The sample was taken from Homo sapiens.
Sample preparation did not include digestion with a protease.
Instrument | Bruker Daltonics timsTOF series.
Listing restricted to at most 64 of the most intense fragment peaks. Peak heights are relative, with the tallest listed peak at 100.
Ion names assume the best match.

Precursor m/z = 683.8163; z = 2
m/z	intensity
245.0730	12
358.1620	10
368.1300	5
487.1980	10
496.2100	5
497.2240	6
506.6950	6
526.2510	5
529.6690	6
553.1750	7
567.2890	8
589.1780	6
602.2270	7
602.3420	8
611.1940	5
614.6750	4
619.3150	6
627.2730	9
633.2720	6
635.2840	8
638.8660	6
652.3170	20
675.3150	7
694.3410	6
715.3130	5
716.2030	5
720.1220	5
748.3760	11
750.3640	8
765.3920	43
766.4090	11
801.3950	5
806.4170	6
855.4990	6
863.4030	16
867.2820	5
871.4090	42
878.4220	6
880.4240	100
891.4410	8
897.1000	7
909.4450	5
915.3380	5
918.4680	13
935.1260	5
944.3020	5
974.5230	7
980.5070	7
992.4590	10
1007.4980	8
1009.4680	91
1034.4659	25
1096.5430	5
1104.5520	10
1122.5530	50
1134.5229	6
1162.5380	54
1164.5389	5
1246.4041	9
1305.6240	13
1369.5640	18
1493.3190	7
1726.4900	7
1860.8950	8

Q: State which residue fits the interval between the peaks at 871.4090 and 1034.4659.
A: The distance between the peaks is 163.0569, which fits the residue mass of tyrosine (Y), 163.0633.

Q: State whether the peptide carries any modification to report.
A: No modification to report.

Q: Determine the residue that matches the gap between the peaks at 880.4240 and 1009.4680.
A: With a residue mass of 129.0426, glutamate (E) matches the gap of 129.0440.

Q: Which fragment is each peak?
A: 496.2100 y_3 +YQW, 652.3170 y_4 +R, 765.3920 y_5 +L, 880.4240 y_6 +D, 1009.4680 y_7 +E, 1122.5530 y_8 +L, 245.0730 b_2 +DE, 358.1620 b_3 +L, 487.1980 b_4 +E, 602.2270 b_5 +D, 715.3130 b_6 +L, 871.4090 b_7 +R, 1034.4659 b_8 +Y, 1162.5380 b_9 +Q, 635.2840 y_4-NH3, 748.3760 y_5-NH3, 863.4030 y_6-NH3, 992.4590 y_7-NH3, 1104.5520 y_8-H2O, 1134.5229 a_9, 675.3150 precursor-NH3(2+)

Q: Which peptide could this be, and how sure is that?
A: DELEDLRYQW
Assignment confidence: 99%
Alternatives: -

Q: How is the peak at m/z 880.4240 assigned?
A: The m/z 880.4240 peak is y_6, meaning the last 6 residues (DLRYQW), charge 1+.

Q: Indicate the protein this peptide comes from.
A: Nesprin-3 (SYNE3, Q6ZMZ3), residues 873 to 882.

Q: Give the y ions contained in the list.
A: y3, y4, y5, y6, y7 and y8.